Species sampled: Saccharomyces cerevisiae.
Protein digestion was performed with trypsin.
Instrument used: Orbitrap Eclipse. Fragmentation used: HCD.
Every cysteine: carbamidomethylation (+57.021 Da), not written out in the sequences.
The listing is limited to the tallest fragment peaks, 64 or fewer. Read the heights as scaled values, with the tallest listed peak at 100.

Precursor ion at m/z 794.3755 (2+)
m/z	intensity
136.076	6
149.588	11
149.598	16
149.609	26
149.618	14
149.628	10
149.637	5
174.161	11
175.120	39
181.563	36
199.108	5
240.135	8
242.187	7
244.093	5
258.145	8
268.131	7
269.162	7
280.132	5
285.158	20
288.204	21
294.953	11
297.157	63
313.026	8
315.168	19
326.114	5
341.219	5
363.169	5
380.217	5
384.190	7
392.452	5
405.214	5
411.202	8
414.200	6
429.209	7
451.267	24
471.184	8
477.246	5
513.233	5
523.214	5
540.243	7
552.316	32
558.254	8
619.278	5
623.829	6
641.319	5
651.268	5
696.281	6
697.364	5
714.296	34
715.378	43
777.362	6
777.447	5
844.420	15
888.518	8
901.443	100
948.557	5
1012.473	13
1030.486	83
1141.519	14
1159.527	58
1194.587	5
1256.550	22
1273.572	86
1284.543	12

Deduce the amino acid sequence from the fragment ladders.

The neutral mass is 1586.736 Da for the 2+ precursor at m/z 794.3755.

y ladder from the C-terminus, baseline water + proton = 19.018:
y1 175.120: +156.102 = R
y2 288.204: +113.084 = L/I
y3 451.267: +163.063 = Y
y4 552.316: +101.049 = T
y5 715.378: +163.062 = Y
y6 844.420: +129.042 = E
y7 901.443: +57.023 = G
y8 1030.486: +129.043 = E
y9 1159.527: +129.041 = E
y10 1273.572: +114.045 = N
The last y ion falls 314.17 short of MH+, which corresponds to perhaps K + W (order unknown)

b series, read from the N-terminus, beginning at a proton (1.007):
b ion 315.168: +314.161 = perhaps K + W (order unknown)
b ion 429.209: +114.041 = N
b ion 558.254: +129.045 = E

Sequence with mass gaps: <gap 314.161>NEEGEYTYLR. I and L are not distinguished.

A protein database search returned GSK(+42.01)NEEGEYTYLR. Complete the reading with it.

- GSK(+42.01): calculated 314.159, observed 314.161
The peptide's calculated mass is 1586.721 Da.

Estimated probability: 90%
Ion assignments: 136.08 Imm-Y | 175.12 y1 | 240.14 SK(+42.01)-18 internal | 244.09 NE internal | 258.15 SK(+42.01) internal | 285.16 K(+42.01)N internal | 288.20 y2 | 297.16 b3-18 | 315.17 b3 | 411.20 b4-18 | 414.20 y6-17(2+) | 429.21 b4 | 451.27 y3 | 540.24 b5-18 | 552.32 y4 | 558.25 b5 | 697.36 y5-18 | 715.38 y5 | 844.42 y6 | 901.44 y7 | 1012.47 y8-18 | 1030.49 y8 | 1141.52 y9-18 | 1159.53 y9 | 1256.55 y10-17 | 1273.57 y10